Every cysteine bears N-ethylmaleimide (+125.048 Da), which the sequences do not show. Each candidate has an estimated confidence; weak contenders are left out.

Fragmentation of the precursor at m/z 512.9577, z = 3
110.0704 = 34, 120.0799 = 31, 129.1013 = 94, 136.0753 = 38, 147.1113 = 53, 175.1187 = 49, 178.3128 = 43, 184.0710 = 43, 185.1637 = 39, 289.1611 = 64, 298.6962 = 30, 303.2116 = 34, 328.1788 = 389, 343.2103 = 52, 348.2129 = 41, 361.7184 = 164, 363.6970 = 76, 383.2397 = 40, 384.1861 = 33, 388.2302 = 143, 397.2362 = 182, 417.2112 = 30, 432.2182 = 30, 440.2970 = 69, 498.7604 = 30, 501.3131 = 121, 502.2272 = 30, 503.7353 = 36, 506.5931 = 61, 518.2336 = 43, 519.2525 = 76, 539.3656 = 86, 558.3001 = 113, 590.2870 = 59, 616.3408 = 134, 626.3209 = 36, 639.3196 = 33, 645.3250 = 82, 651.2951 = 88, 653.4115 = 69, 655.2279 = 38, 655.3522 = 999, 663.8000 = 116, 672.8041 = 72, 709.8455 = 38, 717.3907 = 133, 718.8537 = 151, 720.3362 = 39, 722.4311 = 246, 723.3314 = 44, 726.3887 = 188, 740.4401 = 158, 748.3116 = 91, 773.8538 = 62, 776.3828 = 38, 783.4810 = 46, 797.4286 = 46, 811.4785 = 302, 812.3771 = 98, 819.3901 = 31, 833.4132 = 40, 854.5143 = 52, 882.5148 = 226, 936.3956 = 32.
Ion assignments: {"175.12": "y1", "298.70": "b6²⁺", "328.18": "y6²⁺", "343.21": "y3", "361.72": "b8-H2O²⁺", "363.70": "y7²⁺", "384.19": "internal APSQ", "397.24": "b9-H2O²⁺", "440.30": "b4", "539.37": "b5", "558.30": "y5", "653.41": "b7", "655.35": "y6", "722.43": "b8-H2O", "726.39": "y7", "740.44": "b8", "783.48": "a9", "797.43": "y8", "811.48": "b9", "854.51": "a10", "882.51": "b10"}
Peptide candidates:
  RLAVVGGSAAPSQPAR (secure)
Modifications: none | Elemental formula: C65H113N23O20 | Bonds covered: 10 of 15 | Peptide ends: one end was not made by the enzyme

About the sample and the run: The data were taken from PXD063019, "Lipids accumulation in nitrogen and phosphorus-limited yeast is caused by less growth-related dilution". The study covers Yarrowia lipolytica and Rhodotorula toruloides. Protease used: trypsin. How were the ions fragmented? By HCD.